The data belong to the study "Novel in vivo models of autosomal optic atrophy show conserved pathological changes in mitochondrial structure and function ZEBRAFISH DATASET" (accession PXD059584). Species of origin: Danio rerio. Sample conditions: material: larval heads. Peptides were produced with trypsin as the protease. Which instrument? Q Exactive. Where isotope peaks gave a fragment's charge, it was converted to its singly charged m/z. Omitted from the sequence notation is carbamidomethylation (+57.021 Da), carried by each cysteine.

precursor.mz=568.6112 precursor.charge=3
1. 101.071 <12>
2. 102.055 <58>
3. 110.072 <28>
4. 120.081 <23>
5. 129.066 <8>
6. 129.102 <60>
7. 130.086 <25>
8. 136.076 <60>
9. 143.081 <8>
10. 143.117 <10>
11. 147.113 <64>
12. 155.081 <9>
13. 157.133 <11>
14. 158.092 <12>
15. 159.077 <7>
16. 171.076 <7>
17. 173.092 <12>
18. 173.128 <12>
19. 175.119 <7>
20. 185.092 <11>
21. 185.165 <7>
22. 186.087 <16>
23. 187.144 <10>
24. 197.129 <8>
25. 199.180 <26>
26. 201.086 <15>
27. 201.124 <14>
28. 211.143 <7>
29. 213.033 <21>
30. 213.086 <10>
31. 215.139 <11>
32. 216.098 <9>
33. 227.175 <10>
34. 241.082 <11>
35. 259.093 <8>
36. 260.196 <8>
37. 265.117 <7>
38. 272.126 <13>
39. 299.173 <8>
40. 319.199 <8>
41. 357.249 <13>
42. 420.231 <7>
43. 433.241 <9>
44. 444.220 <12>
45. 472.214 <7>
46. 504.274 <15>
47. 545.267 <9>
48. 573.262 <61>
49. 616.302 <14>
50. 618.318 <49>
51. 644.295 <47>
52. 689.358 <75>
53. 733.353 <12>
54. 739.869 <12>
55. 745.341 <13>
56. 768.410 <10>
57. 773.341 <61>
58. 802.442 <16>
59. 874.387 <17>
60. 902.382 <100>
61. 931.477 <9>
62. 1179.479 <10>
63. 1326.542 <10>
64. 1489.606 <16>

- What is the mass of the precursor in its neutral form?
  Taking the proton mass 1.00728 off the m/z and then multiplying by 3 gives 1702.812 Da.

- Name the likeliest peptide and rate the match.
  RSAEEAEELANANTAK
Chance of being right: 99%

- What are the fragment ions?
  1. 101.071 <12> n/a
2. 102.055 <58> immonium E
3. 110.072 <28> n/a
4. 120.081 <23> n/a
5. 129.066 <8> n/a
6. 129.102 <60> y1-H2O
7. 130.086 <25> y1-NH3
8. 136.076 <60> n/a
9. 143.081 <8> n/a
10. 143.117 <10> n/a
11. 147.113 <64> y1
12. 155.081 <9> internal TA-H2O
13. 157.133 <11> n/a
14. 158.092 <12> b3^2
15. 159.077 <7> internal SA
16. 171.076 <7> n/a
17. 173.092 <12> internal TA
18. 173.128 <12> n/a
19. 175.119 <7> n/a
20. 185.092 <11> n/a
21. 185.165 <7> n/a
22. 186.087 <16> internal AN
23. 187.144 <10> n/a
24. 197.129 <8> n/a
25. 199.180 <26> n/a
26. 201.086 <15> internal AE
27. 201.124 <14> y2-NH3
28. 211.143 <7> n/a
29. 213.033 <21> n/a
30. 213.086 <10> n/a
31. 215.139 <11> n/a
32. 216.098 <9> internal NT
33. 227.175 <10> n/a
34. 241.082 <11> internal EE-H2O
35. 259.093 <8> internal EE
36. 260.196 <8> n/a
37. 265.117 <7> n/a
38. 272.126 <13> n/a
39. 299.173 <8> internal LAN
40. 319.199 <8> y3
41. 357.249 <13> n/a
42. 420.231 <7> n/a
43. 433.241 <9> y4
44. 444.220 <12> b4
45. 472.214 <7> n/a
46. 504.274 <15> y5
47. 545.267 <9> a5
48. 573.262 <61> b5
49. 616.302 <14> a6
50. 618.318 <49> y6
51. 644.295 <47> b6
52. 689.358 <75> y7
53. 733.353 <12> n/a
54. 739.869 <12> n/a
55. 745.341 <13> n/a
56. 768.410 <10> n/a
57. 773.341 <61> b7
58. 802.442 <16> y8
59. 874.387 <17> a8
60. 902.382 <100> b8
61. 931.477 <9> y9
62. 1179.479 <10> n/a
63. 1326.542 <10> n/a
64. 1489.606 <16> n/a

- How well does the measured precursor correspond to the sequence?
  We calculate m/z 568.6113, so the error is -0.3 ppm.

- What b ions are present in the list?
  b3, b4, b5, b6, b7 and b8.

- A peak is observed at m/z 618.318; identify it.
  Ion y6 is the peak at m/z 618.318: the last 6 residues (NANTAK), charge 1+.

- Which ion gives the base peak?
  That's b8 at m/z 902.382, in other words the first 8 residues (RSAEEAEE), charge 1+.